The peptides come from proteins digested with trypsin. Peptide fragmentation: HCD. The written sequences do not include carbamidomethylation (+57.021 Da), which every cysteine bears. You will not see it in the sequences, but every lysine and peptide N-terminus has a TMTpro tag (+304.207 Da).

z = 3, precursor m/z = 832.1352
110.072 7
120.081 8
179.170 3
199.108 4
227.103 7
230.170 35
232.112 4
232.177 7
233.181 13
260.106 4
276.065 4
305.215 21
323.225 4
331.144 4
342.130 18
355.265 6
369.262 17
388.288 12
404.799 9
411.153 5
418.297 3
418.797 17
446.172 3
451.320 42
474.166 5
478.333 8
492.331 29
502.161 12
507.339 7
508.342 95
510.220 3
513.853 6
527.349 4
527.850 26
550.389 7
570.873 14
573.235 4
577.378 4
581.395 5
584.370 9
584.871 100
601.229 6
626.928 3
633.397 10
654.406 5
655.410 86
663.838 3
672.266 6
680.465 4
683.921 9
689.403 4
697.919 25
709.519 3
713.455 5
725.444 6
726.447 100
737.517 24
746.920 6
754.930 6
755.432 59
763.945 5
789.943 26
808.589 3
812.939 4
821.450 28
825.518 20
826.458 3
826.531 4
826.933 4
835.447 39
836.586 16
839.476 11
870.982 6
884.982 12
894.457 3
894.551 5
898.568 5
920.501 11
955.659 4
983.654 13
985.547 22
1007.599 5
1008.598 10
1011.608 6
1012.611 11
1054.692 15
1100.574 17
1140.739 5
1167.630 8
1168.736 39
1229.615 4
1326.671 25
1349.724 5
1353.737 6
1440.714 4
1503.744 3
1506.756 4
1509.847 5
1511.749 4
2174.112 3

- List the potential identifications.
  KVFANPEDCVAFGK - near certain

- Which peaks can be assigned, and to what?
  584.87 b5++
726.45 y4
508.34 y2
655.41 y3
755.43 b8++
451.32 y1
1168.74 b5
835.45 b9++
492.33 b3++
527.85 b4++
1326.67 y9
697.92 b7++
737.52 b1
985.55 y6
305.22 cleaved tag
825.52 y5
342.13 internal-PED
418.80 b2++
369.26 b1++
1100.57 y7
836.59 b2
1054.69 b4
983.65 b3
884.98 b10++
502.16 internal-PEDC
920.50 b11++
633.40 b6++
120.08 Imm-F
227.10 internal-PE
601.23 internal-PEDCV
672.27 internal-PEDCVA
746.92 b8-NH3++
1140.74 a5
1509.85 b8
1229.62 y8
1511.75 y11
276.07 internal-DC
689.40 b7-NH3++
826.93 b9-NH3++
955.66 a3
331.14 internal-CVA
260.11 internal-CV
199.11 internal-PE-CO
1440.71 y10
232.11 internal-CV-CO
808.59 a2
663.84 y9++
446.17 internal-DCVA
826.46 precursor-NH3+++
709.52 a1

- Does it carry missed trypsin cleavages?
  No cut occurred after K1, so the count is 1.